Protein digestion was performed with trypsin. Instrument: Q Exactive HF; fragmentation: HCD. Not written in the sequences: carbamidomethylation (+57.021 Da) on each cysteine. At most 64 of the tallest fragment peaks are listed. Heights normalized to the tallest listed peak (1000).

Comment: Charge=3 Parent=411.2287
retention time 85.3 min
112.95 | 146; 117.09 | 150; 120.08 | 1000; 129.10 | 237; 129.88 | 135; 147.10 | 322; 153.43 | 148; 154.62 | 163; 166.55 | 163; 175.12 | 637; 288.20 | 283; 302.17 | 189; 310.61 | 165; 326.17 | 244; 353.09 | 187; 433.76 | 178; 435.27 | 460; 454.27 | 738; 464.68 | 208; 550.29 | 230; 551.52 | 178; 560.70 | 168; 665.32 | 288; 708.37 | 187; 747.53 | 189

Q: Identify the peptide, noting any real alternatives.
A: KPEVIDDFLR, 99%

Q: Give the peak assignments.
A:
immonium F 120.08
b4 454.27
y1 175.12
y3 435.27
y5 665.32
y2 288.20
int. PEV 326.17
y4 550.29

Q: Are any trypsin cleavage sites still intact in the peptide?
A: Count: 0.